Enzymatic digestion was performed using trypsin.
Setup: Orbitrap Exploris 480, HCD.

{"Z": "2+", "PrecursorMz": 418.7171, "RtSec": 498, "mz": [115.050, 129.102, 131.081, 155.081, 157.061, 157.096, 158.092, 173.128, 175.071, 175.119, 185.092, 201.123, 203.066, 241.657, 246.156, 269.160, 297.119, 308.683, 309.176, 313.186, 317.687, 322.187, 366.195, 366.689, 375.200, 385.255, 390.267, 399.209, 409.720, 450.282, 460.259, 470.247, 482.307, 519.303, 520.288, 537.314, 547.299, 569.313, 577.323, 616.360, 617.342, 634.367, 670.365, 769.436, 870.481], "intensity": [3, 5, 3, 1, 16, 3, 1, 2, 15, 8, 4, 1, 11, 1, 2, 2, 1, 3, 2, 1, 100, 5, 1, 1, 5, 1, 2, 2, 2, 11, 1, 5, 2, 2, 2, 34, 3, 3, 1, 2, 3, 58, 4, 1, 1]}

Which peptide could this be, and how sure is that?
SDPSKFR
Match confidence: 99%

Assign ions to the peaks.
157.096	int. PS-CO
158.092	y1-NH3
175.071	a2
175.119	y1
185.092	int. PS
203.066	b2
269.160	y4^2
308.683	y5-H2O^2
309.176	y5-NH3^2
313.186	int. PSK
317.687	y5^2
322.187	y2
366.195	y6-H2O^2
366.689	y6-NH3^2
375.200	y6^2
450.282	y3
460.259	int. PSKF
519.303	y4-H2O
520.288	y4-NH3
537.314	y4
616.360	y5-H2O
617.342	y5-NH3
634.367	y5
Another precursor seems to contribute: QANATVTVAHSR, charge 3, m/z 418.89; its peaks: y3 399.209, y4 470.247, y5 569.313, y6 670.365, y7 769.436, y8 870.481